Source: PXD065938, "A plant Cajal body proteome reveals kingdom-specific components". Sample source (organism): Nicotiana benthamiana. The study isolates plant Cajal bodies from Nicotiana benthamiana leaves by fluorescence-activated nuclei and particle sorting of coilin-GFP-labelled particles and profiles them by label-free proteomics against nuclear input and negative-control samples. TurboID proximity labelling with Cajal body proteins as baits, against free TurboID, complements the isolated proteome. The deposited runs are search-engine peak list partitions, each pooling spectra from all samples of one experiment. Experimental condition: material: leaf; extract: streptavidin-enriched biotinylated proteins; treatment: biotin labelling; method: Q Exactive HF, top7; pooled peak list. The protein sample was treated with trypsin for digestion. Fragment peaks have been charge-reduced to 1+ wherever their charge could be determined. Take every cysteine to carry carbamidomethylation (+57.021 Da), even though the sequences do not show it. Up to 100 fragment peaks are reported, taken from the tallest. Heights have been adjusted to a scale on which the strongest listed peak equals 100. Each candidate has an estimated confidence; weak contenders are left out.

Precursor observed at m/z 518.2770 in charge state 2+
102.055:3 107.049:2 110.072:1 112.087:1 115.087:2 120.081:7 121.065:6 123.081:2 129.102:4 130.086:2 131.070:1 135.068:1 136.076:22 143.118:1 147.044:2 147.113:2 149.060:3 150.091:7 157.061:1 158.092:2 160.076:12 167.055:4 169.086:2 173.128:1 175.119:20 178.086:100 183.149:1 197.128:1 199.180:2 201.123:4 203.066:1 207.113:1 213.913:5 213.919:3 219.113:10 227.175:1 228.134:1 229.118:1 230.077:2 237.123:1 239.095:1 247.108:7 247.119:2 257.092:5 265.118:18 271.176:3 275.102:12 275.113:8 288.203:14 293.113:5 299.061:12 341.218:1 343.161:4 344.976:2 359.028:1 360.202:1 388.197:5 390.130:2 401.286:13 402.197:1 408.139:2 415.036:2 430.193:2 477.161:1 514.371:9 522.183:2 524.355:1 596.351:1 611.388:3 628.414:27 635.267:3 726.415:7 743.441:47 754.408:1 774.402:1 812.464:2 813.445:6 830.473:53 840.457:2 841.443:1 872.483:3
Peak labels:
112.087,immonium R-NH3
136.076,immonium Y
158.092,y1-NH3
175.119,y1
178.086,a1
199.180,LI-CO internal
203.066,SD internal
227.175,LI internal
228.134,NL internal
230.077,DN internal
265.118,a2
271.176,y2-NH3
275.102,b2-H2O
288.203,y2
293.113,b2
341.218,NLI internal
343.161,DNL internal
390.130,b3-H2O
401.286,y3
408.139,b3
430.193,SDNL internal
514.371,y4
522.183,b4
611.388,y5-NH3
628.414,y5
635.267,b5
726.415,y6-NH3
743.441,y6
812.464,y7-H2O
813.445,y7-NH3
830.473,y7
Leading candidate: (+42.01)-YSDNLILR, 0.85
Calculated mass: 1034.5397 Da | Mass error: -0.2 ppm | Explained intensity: 72% | Bonds covered: 7 of 7 | Order not shown by the fragments: none